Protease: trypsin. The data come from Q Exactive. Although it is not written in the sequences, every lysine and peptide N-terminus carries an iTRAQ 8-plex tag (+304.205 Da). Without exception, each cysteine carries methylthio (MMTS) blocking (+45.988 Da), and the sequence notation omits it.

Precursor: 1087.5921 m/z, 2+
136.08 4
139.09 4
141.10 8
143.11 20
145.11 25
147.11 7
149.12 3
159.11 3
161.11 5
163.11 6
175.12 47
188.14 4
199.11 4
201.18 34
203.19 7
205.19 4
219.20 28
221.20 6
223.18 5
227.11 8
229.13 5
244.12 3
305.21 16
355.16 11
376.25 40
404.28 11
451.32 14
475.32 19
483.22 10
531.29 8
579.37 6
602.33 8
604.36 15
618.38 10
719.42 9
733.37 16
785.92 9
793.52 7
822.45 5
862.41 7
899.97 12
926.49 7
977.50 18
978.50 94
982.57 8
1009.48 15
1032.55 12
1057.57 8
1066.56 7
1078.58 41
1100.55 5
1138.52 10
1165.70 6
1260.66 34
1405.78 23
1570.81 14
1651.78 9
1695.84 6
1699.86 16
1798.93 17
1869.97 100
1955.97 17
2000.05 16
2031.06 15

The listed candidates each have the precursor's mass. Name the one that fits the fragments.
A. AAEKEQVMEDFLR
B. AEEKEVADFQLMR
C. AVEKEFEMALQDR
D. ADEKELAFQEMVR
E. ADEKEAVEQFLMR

Choice C, AVEKEFEMALQDR. How many b and y ions match? 5 for A, 5 for B, 18 for C, 5 for D and 5 for E.

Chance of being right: 99%
Marked peaks:
175.12 → y1
305.21 → intact tag
376.25 → b1
475.32 → b2
531.29 → y4
602.33 → y5
604.36 → b3
733.37 → y6
785.92 → y10²⁺
822.45 → b9²⁺
862.41 → y7
899.97 → y12²⁺
1009.48 → y8
1078.58 → prec-H2O²⁺
1138.52 → y9
1165.70 → b5
1570.81 → y10
1699.86 → y11
1798.93 → y12
2000.05 → b12